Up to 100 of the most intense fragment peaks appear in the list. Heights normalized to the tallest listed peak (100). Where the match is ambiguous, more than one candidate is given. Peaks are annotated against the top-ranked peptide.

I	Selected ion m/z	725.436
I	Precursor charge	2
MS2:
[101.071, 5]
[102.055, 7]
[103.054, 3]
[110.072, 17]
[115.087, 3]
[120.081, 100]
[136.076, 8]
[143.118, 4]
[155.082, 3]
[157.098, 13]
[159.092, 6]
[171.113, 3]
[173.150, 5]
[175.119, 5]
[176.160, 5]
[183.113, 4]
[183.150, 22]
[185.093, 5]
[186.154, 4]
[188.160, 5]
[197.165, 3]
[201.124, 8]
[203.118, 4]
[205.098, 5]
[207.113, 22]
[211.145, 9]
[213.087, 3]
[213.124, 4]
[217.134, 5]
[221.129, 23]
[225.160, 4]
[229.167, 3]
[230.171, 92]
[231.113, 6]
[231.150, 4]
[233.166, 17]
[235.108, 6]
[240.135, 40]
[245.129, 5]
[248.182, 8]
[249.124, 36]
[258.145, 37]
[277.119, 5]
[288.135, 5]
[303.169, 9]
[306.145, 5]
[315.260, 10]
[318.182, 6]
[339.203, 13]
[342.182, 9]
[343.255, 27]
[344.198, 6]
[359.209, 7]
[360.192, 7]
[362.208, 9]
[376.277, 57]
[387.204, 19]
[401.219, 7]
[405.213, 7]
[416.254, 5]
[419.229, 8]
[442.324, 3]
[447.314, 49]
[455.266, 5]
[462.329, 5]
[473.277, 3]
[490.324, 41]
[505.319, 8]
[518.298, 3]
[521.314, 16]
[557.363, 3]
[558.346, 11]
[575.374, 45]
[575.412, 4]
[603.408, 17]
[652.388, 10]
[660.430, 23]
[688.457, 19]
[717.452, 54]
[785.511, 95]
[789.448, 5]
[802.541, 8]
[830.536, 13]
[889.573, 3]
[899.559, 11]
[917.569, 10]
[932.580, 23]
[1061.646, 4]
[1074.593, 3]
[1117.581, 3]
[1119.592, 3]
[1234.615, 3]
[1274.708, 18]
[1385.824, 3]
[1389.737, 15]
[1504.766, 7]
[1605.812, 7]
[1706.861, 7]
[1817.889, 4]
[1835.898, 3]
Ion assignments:
imm(Q) 101.071
imm(F) 120.081
b2 157.098
tag ion 230.171
b3-18 240.135
b3 258.145
internal PIQ 339.203
internal TFL-18 344.198
internal TFL 362.208
y1 376.277
b4-18 387.204
b4 405.213
y2 447.314
b5 518.298
y3-18 557.363
y3-17 558.346
y3 575.374
y4 688.457
y5 785.511
y6 932.580
b10 1074.593
Rank 1: GVTFLFPIQAK[TMT6plex] (very strong, 99%)
Mods: a TMT 6/10/11-plex tag on K11
Theoretical neutral mass: 1448.8594 Da
Share of listed intensity explained: 48%
From protein: Nucleolar RNA helicase 2 (DDX21, Q9NR30)
Order not shown by the fragments: G1-V2

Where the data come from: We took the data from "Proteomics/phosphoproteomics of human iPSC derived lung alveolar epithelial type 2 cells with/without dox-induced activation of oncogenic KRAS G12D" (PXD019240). The specimen is from Homo sapiens. Experimental condition: strain: iPSC line with NKX2-1 GFP and SFTPC tdTomato reporters; material: iPSC-derived alveolar epithelial type 2 cells; genotype: doxycycline-inducible KRAS G12D in AAVS1; extract: whole proteome; tmt mix: doxycycline vs vehicle. Proteolysis was carried out with trypsin. The peptides were measured on Q Exactive HF-X. Charge deconvolution was applied to those fragments whose charge was readable.